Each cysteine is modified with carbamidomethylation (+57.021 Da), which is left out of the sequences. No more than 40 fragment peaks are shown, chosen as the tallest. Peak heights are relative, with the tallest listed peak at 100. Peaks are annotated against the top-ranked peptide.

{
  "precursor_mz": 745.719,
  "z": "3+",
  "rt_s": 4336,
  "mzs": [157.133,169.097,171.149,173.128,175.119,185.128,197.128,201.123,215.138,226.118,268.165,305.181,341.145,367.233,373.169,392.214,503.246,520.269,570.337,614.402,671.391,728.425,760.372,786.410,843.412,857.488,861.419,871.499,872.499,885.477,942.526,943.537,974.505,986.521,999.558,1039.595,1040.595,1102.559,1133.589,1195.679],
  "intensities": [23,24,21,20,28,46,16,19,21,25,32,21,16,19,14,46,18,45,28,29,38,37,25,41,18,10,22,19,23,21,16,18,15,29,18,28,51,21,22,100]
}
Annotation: y1 +R 175.119, y6 570.337, y7 +T 671.391, y8 +D 786.410, y9 +V 885.477, y10 +T 986.521, y11 +F 1133.589, b8 760.372, b9 +T 861.419, b10 +L 974.505, b11 +Q 1102.559, b9-H2O 843.412, internal PVA 268.165
Likeliest peptide: RAAAAGFDTLQFTVDTPVAGAR
Est. probability: 90%
Formula: C98H155N29O31
Theoretical neutral mass: 2234.1444 Da
Bond coverage: 10 of 21
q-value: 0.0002

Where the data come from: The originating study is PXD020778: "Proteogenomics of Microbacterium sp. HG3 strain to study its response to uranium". The sample was obtained from Microbacterium sp. Conditions of this sample: strain: HG3. The protease here was trypsin. The instrument in this experiment was Q Exactive HF.